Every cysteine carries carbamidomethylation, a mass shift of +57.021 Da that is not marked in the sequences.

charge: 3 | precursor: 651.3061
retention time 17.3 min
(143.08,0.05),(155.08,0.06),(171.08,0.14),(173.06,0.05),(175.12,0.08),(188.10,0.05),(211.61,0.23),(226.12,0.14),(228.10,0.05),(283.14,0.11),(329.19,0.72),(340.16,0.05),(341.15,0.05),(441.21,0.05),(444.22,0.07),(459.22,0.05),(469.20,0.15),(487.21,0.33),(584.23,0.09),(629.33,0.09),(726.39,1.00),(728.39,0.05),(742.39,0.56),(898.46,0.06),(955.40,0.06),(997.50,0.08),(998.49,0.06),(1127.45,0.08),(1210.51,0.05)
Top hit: GDKGEP(ox)GGP(ox)GADGVPGKDGPR, less likely, 30%; else anything else, more likely than not, 70%
Annotation:
175.12: y1 +R
329.19: y3 +GP
444.22: y4 +D
629.33: y6 +GK
726.39: y7 +P
997.50: y10 +DGV
173.06: b2 +GD
487.21: b5 +KGE
955.40: b11
1127.45: b13 +DG
283.14: b3-H2O
340.16: b4-H2O
341.15: b4-NH3
171.08: b4-NH3(2+)
469.20: b5-H2O
459.22: a5
155.08: int(PG)
228.10: int(P(ox)GG)

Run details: The specimen is from Homo sapiens. Sample conditions: material: left anterior descending coronary artery, distal segment. Protease for the digest: trypsin. Spectra from Q Exactive HF, fragmentation method HCD.